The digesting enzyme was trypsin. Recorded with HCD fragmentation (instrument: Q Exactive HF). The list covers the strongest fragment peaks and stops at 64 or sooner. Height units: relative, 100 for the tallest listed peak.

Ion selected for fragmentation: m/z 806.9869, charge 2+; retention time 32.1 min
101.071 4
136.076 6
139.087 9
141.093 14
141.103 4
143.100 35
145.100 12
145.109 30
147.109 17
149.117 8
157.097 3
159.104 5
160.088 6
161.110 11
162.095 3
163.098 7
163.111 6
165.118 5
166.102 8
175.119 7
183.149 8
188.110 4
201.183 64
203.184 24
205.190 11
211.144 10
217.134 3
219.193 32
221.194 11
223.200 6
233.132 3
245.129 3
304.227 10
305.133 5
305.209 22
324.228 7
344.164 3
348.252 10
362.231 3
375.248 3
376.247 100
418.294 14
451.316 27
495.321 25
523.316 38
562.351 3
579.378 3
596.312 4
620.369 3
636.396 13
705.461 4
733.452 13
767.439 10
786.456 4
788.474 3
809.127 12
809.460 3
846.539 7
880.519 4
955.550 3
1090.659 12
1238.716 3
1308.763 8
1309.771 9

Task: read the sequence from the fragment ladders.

Neutral precursor mass: 1611.959 Da, from m/z 806.9869 at charge 2+.

In the y series, reading runs from the C-terminus and begins at water plus a proton (19.018):
y1 451.316: +432.298 = K(+304.21)
y2 579.378: +128.062 = Q
y3 636.396: +57.018 = G
y4 767.439: +131.043 = M
y5 880.519: +113.080 = L/I
y7 1090.659: +210.140 = a gap that may be L/I + P (this step gives no order)
From the last y ion to the intact peptide (MH+): 522.31 = a gap that may be A + F, after taking off the terminal +304.21 (this step gives no order)

The b-ion series, read from the N-terminus, with a start of 1.007 (one proton):
b1 376.247: +375.240 = A with the terminal +304.21
b2 523.316: +147.069 = F
b3 620.369: +97.053 = P
b4 733.452: +113.083 = L/I
b5 846.539: +113.087 = L/I

For the matched peptide, [iTRAQ8plex]-AFPLIMGQK[iTRAQ8plex], the calculated mass is 1611.963 Da. Note that the steps do not separate L from I.

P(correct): 0.99
Peaks accounted for:
ion	m/z
imm(Q)	101.071
cleaved tag	305.209
int. PLI	324.228
a1	348.252
b1	376.247
y1	451.316
a2	495.321
b2	523.316
y2-NH3	562.351
y2	579.378
b3	620.369
y3	636.396
a4	705.461
b4	733.452
y4	767.439
b5	846.539
y5	880.519
y7	1090.659